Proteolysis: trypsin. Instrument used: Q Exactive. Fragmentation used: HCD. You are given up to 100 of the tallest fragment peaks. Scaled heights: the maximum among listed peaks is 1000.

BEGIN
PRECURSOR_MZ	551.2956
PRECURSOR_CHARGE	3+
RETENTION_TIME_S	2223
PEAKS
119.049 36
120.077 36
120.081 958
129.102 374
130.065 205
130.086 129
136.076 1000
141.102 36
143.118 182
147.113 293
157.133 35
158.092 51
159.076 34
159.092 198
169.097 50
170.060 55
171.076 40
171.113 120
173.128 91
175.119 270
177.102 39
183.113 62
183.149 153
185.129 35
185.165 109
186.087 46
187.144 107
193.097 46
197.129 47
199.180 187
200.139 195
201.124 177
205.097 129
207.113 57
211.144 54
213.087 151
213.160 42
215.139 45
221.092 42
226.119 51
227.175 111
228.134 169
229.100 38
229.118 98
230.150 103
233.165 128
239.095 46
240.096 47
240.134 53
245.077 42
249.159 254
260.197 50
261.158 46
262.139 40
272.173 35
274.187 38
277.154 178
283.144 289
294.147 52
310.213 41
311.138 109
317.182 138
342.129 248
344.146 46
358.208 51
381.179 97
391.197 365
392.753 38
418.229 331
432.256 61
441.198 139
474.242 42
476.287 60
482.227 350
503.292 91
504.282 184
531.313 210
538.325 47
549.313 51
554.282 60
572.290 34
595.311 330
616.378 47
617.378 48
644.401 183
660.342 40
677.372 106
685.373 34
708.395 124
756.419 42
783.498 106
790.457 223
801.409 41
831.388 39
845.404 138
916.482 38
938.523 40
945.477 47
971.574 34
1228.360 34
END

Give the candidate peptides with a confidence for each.
YLNIPDEVLITSM[Oxidation]K (0.99)

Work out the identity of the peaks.
y1-H2O	129.102
y1-NH3	130.086
immonium Y	136.076
y1	147.113
y2-CH4SO	230.150
a2	249.159
b2	277.154
y2	294.147
y3-CH4SO	317.182
internal-PDE	342.129
internal-DEV	344.146
y3	381.179
b3	391.197
y4-CH4SO	418.229
internal-PDEV	441.198
a4	476.287
y4	482.227
b4	504.282
y5-CH4SO	531.313
internal-PDEVL	554.282
y5	595.311
y6-CH4SO	644.401
y6	708.395
b7	845.404

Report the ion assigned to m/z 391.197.
At m/z 391.197: b3, corresponding to the first 3 residues (YLN), charge 1+.

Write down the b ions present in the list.
b2, b3, b4 and b7.

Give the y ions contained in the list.
y1, y2, y3, y4, y5 and y6.

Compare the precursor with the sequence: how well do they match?
Since the calculated m/z is 551.2919, the error works out to +6.7 ppm.